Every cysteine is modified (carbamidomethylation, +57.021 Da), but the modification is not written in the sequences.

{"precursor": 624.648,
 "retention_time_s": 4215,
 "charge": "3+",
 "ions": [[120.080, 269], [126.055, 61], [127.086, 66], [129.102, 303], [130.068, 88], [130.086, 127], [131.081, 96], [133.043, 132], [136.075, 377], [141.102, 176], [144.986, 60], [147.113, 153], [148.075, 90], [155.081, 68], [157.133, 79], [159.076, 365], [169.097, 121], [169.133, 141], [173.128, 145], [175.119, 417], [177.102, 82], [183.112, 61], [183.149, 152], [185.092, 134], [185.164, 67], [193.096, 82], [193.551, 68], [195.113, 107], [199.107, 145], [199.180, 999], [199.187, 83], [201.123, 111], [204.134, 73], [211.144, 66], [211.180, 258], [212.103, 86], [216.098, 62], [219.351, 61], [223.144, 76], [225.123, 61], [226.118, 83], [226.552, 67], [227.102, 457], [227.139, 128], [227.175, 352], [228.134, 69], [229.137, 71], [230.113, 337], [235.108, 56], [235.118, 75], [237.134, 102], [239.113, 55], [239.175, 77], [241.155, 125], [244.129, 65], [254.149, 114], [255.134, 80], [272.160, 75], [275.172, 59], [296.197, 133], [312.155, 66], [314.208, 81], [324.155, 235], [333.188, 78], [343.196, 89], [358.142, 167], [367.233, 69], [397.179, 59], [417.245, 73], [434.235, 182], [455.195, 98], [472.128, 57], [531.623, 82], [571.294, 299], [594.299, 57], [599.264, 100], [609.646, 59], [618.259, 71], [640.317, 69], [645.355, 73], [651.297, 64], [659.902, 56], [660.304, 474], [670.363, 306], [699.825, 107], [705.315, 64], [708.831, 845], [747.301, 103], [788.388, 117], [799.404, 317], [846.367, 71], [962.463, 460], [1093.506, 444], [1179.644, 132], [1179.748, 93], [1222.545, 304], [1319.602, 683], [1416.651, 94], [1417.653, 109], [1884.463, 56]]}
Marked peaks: a2 at 199.18 | y12²⁺ at 708.83 | y11 at 1319.60 | y11²⁺ at 660.30 | y8 at 962.46 | internal-PE at 227.10 | y9 at 1093.51 | y1 at 175.12 | Y immonium at 136.08 | internal-SA at 159.08 | b2 at 227.18 | internal-SAA at 230.11 | y7 at 799.40 | y6 at 670.36 | y10 at 1222.55 | y5 at 571.29 | internal-PPE at 324.16 | y4 at 434.24 | internal-AP-CO at 141.10 | internal-PEM at 358.14 | internal-PE-CO at 199.11 | internal-IS-CO at 173.13 | b3-H2O at 296.20 | internal-AP at 169.10 | internal-ISA-H2O at 254.15 | internal-IS at 201.12 | y12 iso1 at 1417.65 | y12-H2O²⁺ at 699.83 | internal-PP at 195.11 | internal-PPEMYE at 747.30 | internal-VH at 237.13 | internal-PPEM at 455.20 | internal-SA-CO at 131.08 | y12 at 1416.65 | internal-ISAA at 343.20 | internal-SAA-H2O at 212.10 | b3 at 314.21 | y3 at 333.19 | internal-ISA at 272.16 | internal-PPEMY at 618.26 | b4-H2O at 367.23 | y11-H2O²⁺ at 651.30 | internal-IS-H2O at 183.11 | internal-HTAS at 397.18 | internal-HT at 239.11
What it could be:
* LISAAPPEMYEVHTASR, 99%
Calculated monoisotopic mass: 1870.9247 Da
Explained intensity: 67%
Bonds covered: 13 of 16
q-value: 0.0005
Protein match: Rho guanine nucleotide exchange factor 2 (ARHGEF2, Q92974)

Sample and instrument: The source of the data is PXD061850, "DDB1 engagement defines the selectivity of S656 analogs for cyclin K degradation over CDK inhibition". The sample was obtained from Homo sapiens. Recorded for this sample: strain: OCI-AML5; material: cells. Protease for the digest: trypsin. Run on Q Exactive HF, fragmented with HCD.